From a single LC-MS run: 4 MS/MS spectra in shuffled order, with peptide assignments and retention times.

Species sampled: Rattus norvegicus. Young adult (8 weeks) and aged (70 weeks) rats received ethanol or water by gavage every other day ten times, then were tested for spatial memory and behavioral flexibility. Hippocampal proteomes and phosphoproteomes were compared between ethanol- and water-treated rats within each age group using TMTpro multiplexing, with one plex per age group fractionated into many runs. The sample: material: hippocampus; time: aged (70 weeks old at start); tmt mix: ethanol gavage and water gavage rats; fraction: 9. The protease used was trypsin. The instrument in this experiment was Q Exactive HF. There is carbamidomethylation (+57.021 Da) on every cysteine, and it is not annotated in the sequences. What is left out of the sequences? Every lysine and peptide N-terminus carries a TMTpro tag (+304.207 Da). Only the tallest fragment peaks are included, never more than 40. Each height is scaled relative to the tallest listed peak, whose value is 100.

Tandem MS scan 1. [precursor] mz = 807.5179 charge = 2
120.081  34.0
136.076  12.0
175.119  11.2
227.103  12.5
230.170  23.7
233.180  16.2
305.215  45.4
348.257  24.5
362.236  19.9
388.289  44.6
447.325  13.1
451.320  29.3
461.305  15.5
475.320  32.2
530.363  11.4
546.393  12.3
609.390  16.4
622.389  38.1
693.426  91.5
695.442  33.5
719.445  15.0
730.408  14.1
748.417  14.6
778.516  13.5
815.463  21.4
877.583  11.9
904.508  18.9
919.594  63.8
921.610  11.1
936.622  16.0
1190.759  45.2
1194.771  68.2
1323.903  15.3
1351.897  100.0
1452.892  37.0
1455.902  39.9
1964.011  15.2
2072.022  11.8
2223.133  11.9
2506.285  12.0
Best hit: GIFAIIKPF (confident)
Explained peaks:
* 120.081 = imm F
* 305.215 = intact tag
* 362.236 = b_1
* 447.325 = a_2
* 461.305 = y_5^2+
* 475.320 = b_2
* 530.363 = int. KP
* 546.393 = int. IK
* 622.389 = b_3
* 693.426 = b_4
* 695.442 = y_3
* 919.594 = b_6
* 921.610 = y_5
* 1323.903 = a_7
* 1351.897 = b_7
RT (min): 99.8

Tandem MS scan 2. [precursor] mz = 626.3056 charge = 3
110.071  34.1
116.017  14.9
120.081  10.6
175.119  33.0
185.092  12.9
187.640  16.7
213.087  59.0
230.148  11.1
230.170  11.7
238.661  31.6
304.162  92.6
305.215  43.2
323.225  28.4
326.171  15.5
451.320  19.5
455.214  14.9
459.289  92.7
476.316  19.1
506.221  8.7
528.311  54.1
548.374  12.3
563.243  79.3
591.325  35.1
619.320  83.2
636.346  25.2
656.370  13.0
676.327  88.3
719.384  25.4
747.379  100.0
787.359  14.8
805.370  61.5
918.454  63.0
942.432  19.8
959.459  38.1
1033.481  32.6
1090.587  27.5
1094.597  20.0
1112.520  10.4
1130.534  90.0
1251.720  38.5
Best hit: PGCQPDLELGSDER (confident)
Explained peaks:
* 175.119 = y_1
* 185.092 = int. PD-28
* 213.087 = int. PD
* 304.162 = y_2
* 305.215 = intact tag
* 326.171 = int. PDL
* 455.214 = int. PDLE
* 459.289 = b_2
* 506.221 = y_4
* 563.243 = y_5
* 591.325 = a_3
* 619.320 = b_3
* 676.327 = y_6
* 719.384 = a_4
* 747.379 = b_4
* 787.359 = y_7-18
* 805.370 = y_7
* 918.454 = y_8
* 942.432 = b_6-17
* 959.459 = b_6
* 1033.481 = y_9
* 1112.520 = y_10-18
* 1130.534 = y_10
RT (min): 51.7

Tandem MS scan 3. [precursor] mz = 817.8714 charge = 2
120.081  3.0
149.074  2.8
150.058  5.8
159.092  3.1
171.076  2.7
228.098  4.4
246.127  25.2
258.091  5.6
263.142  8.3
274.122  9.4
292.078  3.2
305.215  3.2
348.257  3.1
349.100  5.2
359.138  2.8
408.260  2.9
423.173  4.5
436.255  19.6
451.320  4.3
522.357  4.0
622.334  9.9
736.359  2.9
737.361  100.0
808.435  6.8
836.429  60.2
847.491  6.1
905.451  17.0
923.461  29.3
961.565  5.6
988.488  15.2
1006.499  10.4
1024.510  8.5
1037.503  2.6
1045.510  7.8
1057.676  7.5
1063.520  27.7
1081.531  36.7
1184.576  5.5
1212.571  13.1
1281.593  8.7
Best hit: MWDVSTGMCLM (confident)
Explained peaks:
* 150.058 = y_1
* 159.092 = imm W
* 246.127 = int. CL-28
* 263.142 = y_2
* 274.122 = int. CL
* 292.078 = int. MC
* 305.215 = intact tag
* 349.100 = int. GMC
* 408.260 = a_1
* 423.173 = y_3
* 436.255 = b_1
* 622.334 = b_2
* 737.361 = b_3
* 808.435 = a_4
* 836.429 = b_4
* 905.451 = b_5-18
* 923.461 = b_5
* 1006.499 = b_6-18
* 1024.510 = b_6
* 1063.520 = b_7-18
* 1081.531 = b_7
* 1184.576 = a_8
* 1212.571 = b_8
RT (min): 102.2

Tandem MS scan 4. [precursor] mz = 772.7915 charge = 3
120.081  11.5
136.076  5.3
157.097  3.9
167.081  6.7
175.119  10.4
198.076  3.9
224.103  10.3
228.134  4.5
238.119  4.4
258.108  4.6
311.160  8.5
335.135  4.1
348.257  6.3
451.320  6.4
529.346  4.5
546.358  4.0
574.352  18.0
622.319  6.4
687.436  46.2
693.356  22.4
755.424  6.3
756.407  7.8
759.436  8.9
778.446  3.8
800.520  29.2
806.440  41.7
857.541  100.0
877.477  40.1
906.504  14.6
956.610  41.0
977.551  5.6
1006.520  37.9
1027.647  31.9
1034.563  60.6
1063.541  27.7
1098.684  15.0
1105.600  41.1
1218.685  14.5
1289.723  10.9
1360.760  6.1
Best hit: PTAIIGVAAIAGAFTEQILR (confident)
Explained peaks:
* 120.081 = imm F
* 157.097 = int. GV
* 175.119 = y_1
* 228.134 = int. GVA
* 258.108 = int. EQ
* 529.346 = y_4
* 546.358 = a_3
* 574.352 = b_3
* 687.436 = b_4
* 759.436 = y_6
* 800.520 = b_5
* 857.541 = b_6
* 906.504 = y_7
* 956.610 = b_7
* 1027.647 = b_8
* 1034.563 = y_9
* 1098.684 = b_9
* 1105.600 = y_10
* 1218.685 = y_11
* 1289.723 = y_12
* 1360.760 = y_13
RT (min): 106.9